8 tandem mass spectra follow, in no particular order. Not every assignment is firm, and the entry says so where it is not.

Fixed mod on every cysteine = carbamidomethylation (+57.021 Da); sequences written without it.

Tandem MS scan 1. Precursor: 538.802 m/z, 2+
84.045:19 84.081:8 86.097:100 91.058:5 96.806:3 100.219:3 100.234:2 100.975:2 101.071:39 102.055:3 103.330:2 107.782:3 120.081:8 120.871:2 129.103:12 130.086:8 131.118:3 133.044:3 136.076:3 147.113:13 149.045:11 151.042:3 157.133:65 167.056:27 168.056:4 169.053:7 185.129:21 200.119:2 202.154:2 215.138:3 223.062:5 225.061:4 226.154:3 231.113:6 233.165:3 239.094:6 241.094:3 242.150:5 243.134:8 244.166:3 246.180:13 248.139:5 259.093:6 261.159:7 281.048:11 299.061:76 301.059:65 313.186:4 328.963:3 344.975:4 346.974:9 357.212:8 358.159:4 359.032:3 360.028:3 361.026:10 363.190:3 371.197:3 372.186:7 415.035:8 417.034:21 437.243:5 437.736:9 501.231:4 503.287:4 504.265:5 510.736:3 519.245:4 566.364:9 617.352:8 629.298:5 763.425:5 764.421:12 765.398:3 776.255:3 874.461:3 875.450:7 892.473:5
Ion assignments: y1 +K 147.113, y2 +V 246.180, y4 +EQ(+0.98) 504.265, y5 +L 617.352, y6 +F 764.421, y7 +Q 892.473, y8^2+ +L 503.287, b2 +AL 185.129, b3 +Q 313.186, y1-18 129.103, y1-17 130.086, y3-18 357.212, y7-18 874.461, y7-17 875.450, y7-18^2+ 437.736, a2 157.133, internal-EQ(+0.98)V 358.159, internal-FLEQ(+0.98) 519.245, imm(E-18) 84.045, imm(K-17) 84.081, imm(L/I) 86.097, imm(Q) 101.071, imm(E) 102.055, imm(F) 120.081
Top candidate: ALQFLEQ(+0.98)VK
ID confidence: probable, 95%

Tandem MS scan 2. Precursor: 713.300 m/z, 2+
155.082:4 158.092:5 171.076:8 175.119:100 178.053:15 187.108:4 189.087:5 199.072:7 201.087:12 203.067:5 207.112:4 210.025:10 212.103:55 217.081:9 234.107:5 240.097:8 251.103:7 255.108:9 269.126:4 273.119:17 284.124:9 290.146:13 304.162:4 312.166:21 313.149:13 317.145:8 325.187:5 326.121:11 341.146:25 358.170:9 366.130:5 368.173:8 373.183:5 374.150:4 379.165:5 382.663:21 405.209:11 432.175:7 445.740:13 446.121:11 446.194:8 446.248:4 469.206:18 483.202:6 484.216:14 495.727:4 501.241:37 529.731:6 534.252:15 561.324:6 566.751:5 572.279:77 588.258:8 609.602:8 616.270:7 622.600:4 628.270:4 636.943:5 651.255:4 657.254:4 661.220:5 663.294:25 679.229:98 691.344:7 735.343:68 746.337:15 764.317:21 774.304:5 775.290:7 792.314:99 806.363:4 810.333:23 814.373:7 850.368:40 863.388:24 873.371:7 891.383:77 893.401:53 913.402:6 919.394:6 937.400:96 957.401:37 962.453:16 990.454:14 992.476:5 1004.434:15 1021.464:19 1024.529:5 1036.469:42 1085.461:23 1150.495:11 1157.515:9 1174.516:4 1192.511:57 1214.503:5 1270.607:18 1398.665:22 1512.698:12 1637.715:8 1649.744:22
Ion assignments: y1 +R 175.119, y2 +E 304.162, y3 +T 405.209, y4 +E 534.252, y5 +E 663.294, y6 +M(+15.99) 810.333, y7 +F 957.401, y8 +Q 1085.461, y9 +E 1214.503, b3 +(+26.02)-GGA 212.103, b4 +E 341.146, b5 +Q 469.206, b6 +F 616.270, y1-17 158.092, y6-64 746.337, y6-18 792.314, y7-64 893.401, y8-64 1021.464, y9-64 1150.495, a4 313.149
Top candidate: (+26.02)-GGAEQFM(+15.99)EETER
ID confidence: probable, 85%

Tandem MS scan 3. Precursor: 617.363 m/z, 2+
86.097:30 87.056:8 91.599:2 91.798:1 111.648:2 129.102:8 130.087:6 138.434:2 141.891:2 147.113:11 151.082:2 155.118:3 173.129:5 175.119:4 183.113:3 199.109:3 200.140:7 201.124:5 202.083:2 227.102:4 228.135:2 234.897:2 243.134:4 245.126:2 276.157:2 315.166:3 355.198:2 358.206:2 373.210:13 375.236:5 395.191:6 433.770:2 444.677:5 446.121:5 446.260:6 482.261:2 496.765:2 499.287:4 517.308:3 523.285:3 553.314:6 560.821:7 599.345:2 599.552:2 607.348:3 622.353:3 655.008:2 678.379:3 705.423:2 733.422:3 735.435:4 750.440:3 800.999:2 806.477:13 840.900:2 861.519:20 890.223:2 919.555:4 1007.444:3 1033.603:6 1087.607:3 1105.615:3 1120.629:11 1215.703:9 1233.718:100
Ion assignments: none
Top candidate: no confident match

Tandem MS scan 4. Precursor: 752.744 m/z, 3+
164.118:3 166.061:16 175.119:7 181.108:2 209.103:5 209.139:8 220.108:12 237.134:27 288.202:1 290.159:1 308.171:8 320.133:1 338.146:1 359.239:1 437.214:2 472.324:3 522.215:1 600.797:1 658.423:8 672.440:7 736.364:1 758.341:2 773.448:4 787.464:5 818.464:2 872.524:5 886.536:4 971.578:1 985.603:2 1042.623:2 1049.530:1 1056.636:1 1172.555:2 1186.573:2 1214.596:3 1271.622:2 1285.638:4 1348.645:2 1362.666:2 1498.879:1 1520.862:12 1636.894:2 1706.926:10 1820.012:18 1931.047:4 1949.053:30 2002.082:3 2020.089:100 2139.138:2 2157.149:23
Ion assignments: y1 +R 175.119, y2 +I 288.202, y3 +A 359.239, y4 +L 472.324, y6 +SI 672.440, y7 +D 787.464, y8 +V 886.536, y9 +V 985.603, y10 +A 1056.636, y14 1498.879, y16 +AD(+21.98) 1706.926, y17 +L 1820.012, y18 +E 1949.053, y19 +A 2020.089, y20 +H 2157.149, b2 +VH 237.134, b3 +A 308.171, b4 +E 437.214, b7 +LAD(+21.98) 758.341, b11^2+ 600.797, b12 +A 1271.622, y18-18 1931.047, y19-18 2002.082, y20-18 2139.138, b3-18 290.159, a2 209.139, internal-HA-28 181.108, internal-HA 209.103, internal-HAE-18 320.133, internal-HAE 338.146
Top candidate: VHAELADVLTEAVVDSILAIR and a sodium ion in place of a proton (+21.982 Da), position not fixed by the fragments
ID confidence: probable, 90%

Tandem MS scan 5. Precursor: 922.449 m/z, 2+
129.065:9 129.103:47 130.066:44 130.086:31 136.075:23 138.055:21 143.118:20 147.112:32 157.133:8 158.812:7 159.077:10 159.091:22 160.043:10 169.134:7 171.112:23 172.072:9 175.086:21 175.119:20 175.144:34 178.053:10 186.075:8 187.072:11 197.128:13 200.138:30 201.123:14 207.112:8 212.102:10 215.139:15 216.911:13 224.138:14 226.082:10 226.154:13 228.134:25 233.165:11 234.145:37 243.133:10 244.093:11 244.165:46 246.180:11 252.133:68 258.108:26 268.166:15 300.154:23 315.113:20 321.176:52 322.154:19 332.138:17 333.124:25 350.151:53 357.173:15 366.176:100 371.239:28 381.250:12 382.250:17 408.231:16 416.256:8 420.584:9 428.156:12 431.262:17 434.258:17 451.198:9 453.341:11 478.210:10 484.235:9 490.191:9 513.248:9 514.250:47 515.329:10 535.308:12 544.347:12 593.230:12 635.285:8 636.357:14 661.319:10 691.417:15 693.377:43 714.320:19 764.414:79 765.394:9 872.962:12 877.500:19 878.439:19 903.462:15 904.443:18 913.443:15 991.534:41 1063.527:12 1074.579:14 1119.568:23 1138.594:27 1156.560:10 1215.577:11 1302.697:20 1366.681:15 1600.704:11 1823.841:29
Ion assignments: y1 +K 147.112, y2 +S 234.145, y3 +S 321.176, y4 +L 434.258, y5 +T 535.308, y6 +T 636.357, y7 +G 693.377, y8 +A 764.414, y9 +I 877.500, y10 +N 991.534, y11 +M(+15.99) 1138.594, y13 +DL 1366.681, b2 +FW(+15.99) 350.151, b3 +Q 478.210, b4 +D 593.230, y1-18 129.103, y1-17 130.086, y4-18 416.256, y11-64 1074.579, y13-64 1302.697, b2-18 332.138, a2 322.154, p-18^2+ 913.443, imm(W) 159.091
Top candidate: FW(+15.99)QDLM(+15.99)NIAGTTLSSK
ID confidence: likely, 75%

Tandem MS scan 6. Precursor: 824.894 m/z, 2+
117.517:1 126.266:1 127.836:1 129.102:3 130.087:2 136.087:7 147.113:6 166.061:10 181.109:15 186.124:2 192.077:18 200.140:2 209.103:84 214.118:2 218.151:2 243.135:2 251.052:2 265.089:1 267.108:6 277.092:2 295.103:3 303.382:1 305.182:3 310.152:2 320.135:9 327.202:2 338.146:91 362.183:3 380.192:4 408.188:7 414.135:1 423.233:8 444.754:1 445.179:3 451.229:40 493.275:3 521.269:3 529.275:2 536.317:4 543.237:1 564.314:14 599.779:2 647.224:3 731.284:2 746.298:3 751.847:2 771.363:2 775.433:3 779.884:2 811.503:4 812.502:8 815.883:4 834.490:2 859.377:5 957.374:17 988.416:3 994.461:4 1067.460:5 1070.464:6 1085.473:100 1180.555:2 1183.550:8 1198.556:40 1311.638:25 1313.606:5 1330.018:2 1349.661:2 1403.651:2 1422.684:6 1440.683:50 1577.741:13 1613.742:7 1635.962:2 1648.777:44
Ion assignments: none
Top candidate: no peptide assigned

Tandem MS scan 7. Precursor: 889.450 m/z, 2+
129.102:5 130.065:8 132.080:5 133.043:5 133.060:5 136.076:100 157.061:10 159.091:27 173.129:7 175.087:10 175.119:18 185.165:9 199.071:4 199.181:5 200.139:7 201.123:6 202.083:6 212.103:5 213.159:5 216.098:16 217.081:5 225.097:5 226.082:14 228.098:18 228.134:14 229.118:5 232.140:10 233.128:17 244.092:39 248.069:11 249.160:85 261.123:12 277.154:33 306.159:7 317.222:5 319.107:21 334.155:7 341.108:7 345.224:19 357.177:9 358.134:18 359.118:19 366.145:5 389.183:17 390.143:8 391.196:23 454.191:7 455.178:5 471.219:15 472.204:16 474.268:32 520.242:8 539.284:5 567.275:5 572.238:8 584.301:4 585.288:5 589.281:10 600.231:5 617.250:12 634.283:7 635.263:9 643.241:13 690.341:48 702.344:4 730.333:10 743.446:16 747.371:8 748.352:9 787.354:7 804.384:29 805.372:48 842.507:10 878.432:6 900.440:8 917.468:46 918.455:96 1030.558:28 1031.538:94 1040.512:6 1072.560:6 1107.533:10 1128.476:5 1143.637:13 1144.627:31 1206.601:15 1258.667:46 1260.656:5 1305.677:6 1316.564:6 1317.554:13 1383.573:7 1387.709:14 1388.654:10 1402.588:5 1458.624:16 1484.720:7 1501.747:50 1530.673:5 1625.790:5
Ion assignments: y1 +R 175.119, y2 +G 232.140, y3 +L 345.224, y4 +E 474.268, y6 +TD 690.341, y7 +N(+0.98) 805.372, y8 +I 918.455, y9 +I 1031.538, y10 +L 1144.627, y11 +N 1258.667, y12 +E 1387.709, y13 +N 1501.747, b2 +YI 277.154, b3 +N 391.196, b4 +E 520.242, b5 +N 634.283, b6 +L 747.371, y7-18 787.354, y8-18 900.440, y13-17 1484.720, b5-17 617.250, b6-17 730.333, a2 249.160, internal-N(+0.98)T-18 199.071, internal-IN-28 200.139, internal-IN(+0.98)-28 201.123, internal-NE-28 216.098, internal-N(+0.98)T 217.081, internal-NE-18 226.082, internal-IN 228.134, internal-IN(+0.98) 229.118, internal-NE 244.092, internal-INE 357.177, internal-NEN 358.134, internal-INEN 471.219, imm(Y) 136.076
Top candidate: YINENLIIN(+0.98)TDELGR
ID confidence: probable, 90%
Also possible: YINEN(+0.98)LIINTDELGR (unlikely, 5%)
These differ only in where the modification sits.

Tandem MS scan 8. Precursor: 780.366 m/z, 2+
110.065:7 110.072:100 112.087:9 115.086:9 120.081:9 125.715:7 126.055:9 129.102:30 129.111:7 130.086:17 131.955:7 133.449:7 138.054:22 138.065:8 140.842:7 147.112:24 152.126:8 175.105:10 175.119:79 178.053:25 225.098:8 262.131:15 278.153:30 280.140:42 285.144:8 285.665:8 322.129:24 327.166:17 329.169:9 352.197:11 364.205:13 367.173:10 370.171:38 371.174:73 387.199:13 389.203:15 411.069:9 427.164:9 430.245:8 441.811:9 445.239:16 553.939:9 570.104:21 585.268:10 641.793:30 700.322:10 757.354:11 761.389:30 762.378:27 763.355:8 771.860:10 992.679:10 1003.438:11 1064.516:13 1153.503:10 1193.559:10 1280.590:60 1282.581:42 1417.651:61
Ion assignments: y1 +K 147.112, y2 +M 278.153, y5 +GLD(+21.98) 585.268, y7 +TA 757.354, y10 +GHI 1064.516, y11 +E 1193.559, y12 +S 1280.590, y13 +H 1417.651, b3 +AAH 280.140, b4 +S 367.173, b13 1282.581, b13^2+ 641.793, y1-18 129.102, y1-17 130.086, y7-18^2+ 370.171, y13-18^2+ 700.322, b3-18 262.131, a2 115.086, p-17^2+ 771.860, internal-HS 225.098, internal-HIT 352.197, imm(H) 110.072
Top candidate: AAHSEGHITAGLDMK + a sodium ion in place of a proton (+21.982 Da) (site open)
ID confidence: probable, 90%

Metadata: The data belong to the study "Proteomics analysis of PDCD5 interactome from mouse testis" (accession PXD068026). Sample species: Mus musculus. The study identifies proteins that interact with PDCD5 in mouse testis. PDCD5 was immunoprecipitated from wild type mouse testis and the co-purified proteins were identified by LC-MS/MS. Protease for the digest: trypsin. Acquisition was done on Q Exactive Plus. Note that fragments of known charge are reported as if singly charged.